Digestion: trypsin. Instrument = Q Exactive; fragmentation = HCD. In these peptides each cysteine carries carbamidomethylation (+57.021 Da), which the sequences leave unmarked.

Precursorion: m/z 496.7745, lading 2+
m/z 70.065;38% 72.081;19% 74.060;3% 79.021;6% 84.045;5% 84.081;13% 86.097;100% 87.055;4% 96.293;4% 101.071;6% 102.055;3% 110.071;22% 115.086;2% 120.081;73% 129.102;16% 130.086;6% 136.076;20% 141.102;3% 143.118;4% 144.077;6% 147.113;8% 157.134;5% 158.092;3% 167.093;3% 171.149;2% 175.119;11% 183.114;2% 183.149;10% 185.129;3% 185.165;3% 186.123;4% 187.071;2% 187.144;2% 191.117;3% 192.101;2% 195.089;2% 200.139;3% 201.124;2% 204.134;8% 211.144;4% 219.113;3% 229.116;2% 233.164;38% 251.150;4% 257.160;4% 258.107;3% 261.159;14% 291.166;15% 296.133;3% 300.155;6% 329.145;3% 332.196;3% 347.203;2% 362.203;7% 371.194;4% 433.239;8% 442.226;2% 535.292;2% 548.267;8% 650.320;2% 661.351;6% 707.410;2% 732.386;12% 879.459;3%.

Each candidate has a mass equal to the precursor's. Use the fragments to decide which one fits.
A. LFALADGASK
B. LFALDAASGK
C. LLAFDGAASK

B, peptide LFALDAASGK.

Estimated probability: 99%
Assigned peaks: K-NH3 immonium = 84.081; L/I immonium = 86.097; F immonium = 120.081; y1-H2O = 129.102; y1-NH3 = 130.086; y1 = 147.113; int. AL-CO = 157.134; int. AL = 185.129; y2-H2O = 186.123; int. DA = 187.071; int. FA-CO = 191.117; int. LD-CO = 201.124; y2 = 204.134; int. FA = 219.113; int. LD = 229.116; a2 = 233.164; int. DAA = 258.107; b2 = 261.159; y3 = 291.166; int. ALD = 300.155; b3 = 332.196; y4 = 362.203; int. ALDA = 371.194; y5 = 433.239; y6 = 548.267; y7 = 661.351; y8 = 732.386; y9 = 879.459